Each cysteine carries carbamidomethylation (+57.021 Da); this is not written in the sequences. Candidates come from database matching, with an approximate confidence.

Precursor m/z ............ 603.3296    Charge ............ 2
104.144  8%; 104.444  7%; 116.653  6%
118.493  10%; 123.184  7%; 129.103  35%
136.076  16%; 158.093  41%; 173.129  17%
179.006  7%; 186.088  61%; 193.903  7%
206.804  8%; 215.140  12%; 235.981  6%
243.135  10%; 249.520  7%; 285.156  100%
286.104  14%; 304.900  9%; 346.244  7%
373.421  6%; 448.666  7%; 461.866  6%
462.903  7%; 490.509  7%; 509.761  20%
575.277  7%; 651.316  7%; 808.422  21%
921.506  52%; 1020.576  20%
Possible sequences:
1. NAVLEADFAKK: good
Modifications: none | Precursor error: -0.4 ppm | Intensity explained: 65% | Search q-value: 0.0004 | Precursor neutral mass: 1204.645 Da | Order not shown by the fragments: N1-A2, E5-F8, A9-K11
Annotation:
  285.156 b3
  186.088 b2
  921.506 y8
  158.093 a2
  129.103 y1-18
  808.422 y7
  1020.576 y9
  215.140 int LE-28
  243.135 int LE
  346.244 y3

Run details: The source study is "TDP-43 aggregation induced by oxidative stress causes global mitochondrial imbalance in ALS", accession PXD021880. The analysed material came from Mus musculus. Proteins were proteolysed with trypsin. Instrument of acquisition: Q Exactive HF. The peak lists were processed by MaxQuant, which moves fragments of known charge to their 1+ m/z.